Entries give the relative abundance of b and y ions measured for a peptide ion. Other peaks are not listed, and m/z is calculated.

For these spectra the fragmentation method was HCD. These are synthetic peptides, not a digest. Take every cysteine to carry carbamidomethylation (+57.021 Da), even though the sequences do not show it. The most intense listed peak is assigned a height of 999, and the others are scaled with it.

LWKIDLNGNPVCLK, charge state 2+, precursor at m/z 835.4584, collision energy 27
685.877 (999) [y12++]
1129.567 (629) [y10]
1242.651 (629) [y11]
300.171 (360) [b2]
616.349 (330) [y5]
541.350 (310) [b4]
901.456 (280) [y8]
1014.540 (260) [y9]
420.228 (230) [y3]
778.916 (220) [y13++]
787.413 (200) [y7]
1370.746 (190) [y12]
656.377 (160) [b5]
428.266 (130) [b3]
769.461 (100) [b6]
1054.568 (100) [b9]
260.197 (90) [y2]
1250.689 (70) [b11]
147.113 (60) [y1]
730.392 (50) [y6]
883.504 (50) [b7]
1410.720 (30) [b12]
762.406 (20) [b13++]
940.525 (20) [b8]
1523.804 (20) [b13]
519.296 (10) [y4]

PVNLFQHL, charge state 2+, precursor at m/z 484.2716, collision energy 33
269.161 (999) [y2]
771.415 (629) [y6]
197.128 (470) [b2]
311.171 (370) [b3]
870.483 (300) [y7]
544.288 (250) [y4]
657.372 (180) [y5]
397.219 (160) [y3]
424.255 (140) [b4]
132.102 (120) [y1]
699.382 (80) [b6]
571.324 (60) [b5]
418.724 (30) [b7++]

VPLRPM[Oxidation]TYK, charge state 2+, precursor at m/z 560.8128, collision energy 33
511.279 (999) [y8++]
147.113 (360) [y1]
1021.550 (260) [y8]
811.449 (230) [b7]
310.176 (180) [y2]
924.497 (150) [y7]
974.513 (120) [b8]
197.128 (100) [b2]
466.314 (100) [b4]
655.312 (80) [y5]
406.228 (70) [b7++]
411.224 (50) [y3]
710.402 (50) [b6]
462.752 (20) [y7++]
310.213 (10) [b3]

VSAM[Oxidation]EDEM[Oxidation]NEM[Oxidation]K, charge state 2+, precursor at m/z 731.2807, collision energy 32
1057.381 (999) [y8]
928.339 (749) [y7]
294.148 (480) [y2]
405.180 (390) [b4]
602.712 (390) [y9++]
187.108 (360) [b2]
813.312 (360) [y6]
258.145 (340) [b3]
537.234 (300) [y4]
1204.417 (230) [y9]
147.113 (220) [y1]
1039.371 (210) [b9]
684.269 (200) [y5]
638.231 (160) [y10++]
423.191 (150) [y3]
681.747 (130) [y11++]
1275.454 (130) [y10]
649.250 (100) [b6]

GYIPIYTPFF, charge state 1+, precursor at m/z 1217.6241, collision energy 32
410.207 (999) [y3]
313.155 (430) [y2]
511.255 (370) [y4]
431.229 (350) [b4]
334.176 (220) [b3]
221.092 (200) [b2]
544.313 (60) [b5]
884.455 (60) [y7]
166.086 (30) [y1]
707.376 (30) [b6]
808.424 (30) [b7]
1052.545 (20) [b9]
674.318 (10) [y5]

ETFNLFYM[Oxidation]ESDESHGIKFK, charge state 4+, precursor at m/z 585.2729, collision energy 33
638.812 (999) [y11++]
712.330 (959) [y12++]
574.291 (879) [y10++]
147.113 (749) [y1]
294.181 (709) [y2]
793.861 (649) [y13++]
605.293 (549) [b5]
592.382 (539) [y5]
422.276 (360) [y3]
492.209 (330) [b4]
816.473 (300) [y7]
530.775 (280) [y9++]
729.441 (270) [y6]
867.396 (250) [y14++]
1147.574 (250) [y10]
473.261 (240) [y8++]
529.577 (220) [y13+++]
752.361 (220) [b6]
1276.617 (190) [y11]
408.740 (180) [y7++]
1060.542 (180) [y9]
703.331 (170) [y17+++]
365.224 (160) [y6++]
945.515 (160) [y8]
378.166 (60) [b3]

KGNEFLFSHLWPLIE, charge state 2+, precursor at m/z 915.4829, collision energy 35
530.764 (999) [b9++]
471.281 (979) [y4]
728.872 (799) [b12++]
261.145 (749) [y2]
587.306 (659) [b10++]
1173.605 (549) [b10]
1359.684 (420) [b11]
680.346 (370) [b11++]
1060.521 (330) [b9]
923.462 (320) [b8]
657.361 (260) [y5]
836.430 (180) [b7]
785.414 (170) [b13++]
689.362 (140) [b6]
576.278 (110) [b5]
148.060 (100) [y1]
300.167 (90) [b3]
374.229 (80) [y3]
429.209 (80) [b4]
186.124 (50) [b2]
841.956 (40) [b14++]
994.536 (30) [y8]
907.504 (20) [y7]
1141.604 (20) [y9]

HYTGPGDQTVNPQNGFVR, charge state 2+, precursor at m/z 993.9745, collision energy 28
301.130 (999) [b2]
1686.819 (555) [y16]
817.432 (518) [y7]
931.474 (370) [y8]
1585.772 (370) [y15]
1259.649 (296) [y11]
402.177 (222) [b3]
1528.750 (222) [y14]
728.300 (185) [b7]
843.913 (185) [y16++]
1170.517 (185) [b11]
459.199 (148) [b4]
793.390 (148) [y15++]
175.119 (111) [y1]
1030.543 (111) [y9]
1056.474 (111) [b10]
1131.591 (111) [y10]
478.277 (74) [y4]
764.879 (74) [y14++]
925.445 (74) [y17++]
1431.698 (74) [y13]
957.406 (37) [b9]
1566.693 (37) [b15]

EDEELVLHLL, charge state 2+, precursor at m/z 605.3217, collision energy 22
594.397 (999) [y5]
495.329 (789) [y4]
707.481 (460) [y6]
382.245 (320) [y3]
836.524 (250) [y7]
245.186 (200) [y2]
616.246 (170) [b5]
965.567 (160) [y8]
245.077 (150) [b2]
715.314 (130) [b6]
503.162 (120) [b4]
374.119 (110) [b3]
132.102 (90) [y1]
828.399 (70) [b7]
483.232 (60) [b8++]
539.774 (60) [b9++]
1078.542 (60) [b9]
1080.594 (30) [y9]